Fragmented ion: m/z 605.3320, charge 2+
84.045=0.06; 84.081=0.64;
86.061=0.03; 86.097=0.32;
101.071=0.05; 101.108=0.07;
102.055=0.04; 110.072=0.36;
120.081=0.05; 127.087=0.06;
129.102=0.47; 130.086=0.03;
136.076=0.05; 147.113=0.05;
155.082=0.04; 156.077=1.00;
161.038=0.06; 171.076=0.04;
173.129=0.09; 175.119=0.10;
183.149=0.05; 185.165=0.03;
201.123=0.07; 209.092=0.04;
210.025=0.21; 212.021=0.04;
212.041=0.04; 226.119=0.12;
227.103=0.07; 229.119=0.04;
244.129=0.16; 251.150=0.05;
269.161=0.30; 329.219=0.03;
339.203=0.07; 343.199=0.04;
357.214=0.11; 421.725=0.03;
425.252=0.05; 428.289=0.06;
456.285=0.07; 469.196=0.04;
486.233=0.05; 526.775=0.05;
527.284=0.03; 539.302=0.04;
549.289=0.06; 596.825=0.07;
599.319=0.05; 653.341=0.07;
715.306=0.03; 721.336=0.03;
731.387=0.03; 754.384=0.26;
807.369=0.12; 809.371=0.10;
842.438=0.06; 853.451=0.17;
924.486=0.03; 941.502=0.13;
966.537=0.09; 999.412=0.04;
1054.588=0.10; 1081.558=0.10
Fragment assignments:
y1+ +H 156.077
y2+ +I 269.161
y4+ +GV 425.252
y6+ +NN 653.341
y7+ +T 754.384
y8+ +V 853.451
y9+ +I 966.537
y10+ +D 1081.558
b2+ +KD 244.129
b3+ +I 357.214
b4+ +V 456.285
b8+ 842.438
b8++ 421.725
b9+ +V 941.502
b10+ +I 1054.588
y2-H2O+ 251.150
b2-H2O+ 226.119
b2-NH3+ 227.103
b3-H2O+ 339.203
b9-NH3+ 924.486
a1+ 101.108
a3+ 329.219
a4+ 428.289
p-NH3++ 596.825
int(VT-CO) 173.129
int(VT) 201.123
int(DI) 229.119
K-NH3 immonium 84.081
L/I immonium 86.097
H immonium 110.072
Proposed peptides: {"KDIVTNNGVIH": 0.99}
Theoretical neutral mass: 1208.6513 Da; Mass error: -1.6 ppm; Share of listed intensity explained: 68%; Protein: Periostin (POSTN, Q15063); Location: 349-359; Protein's organism: Homo sapiens; Observed mass: 1208.649 Da

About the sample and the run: Organism: Homo sapiens. Fragmentation by HCD.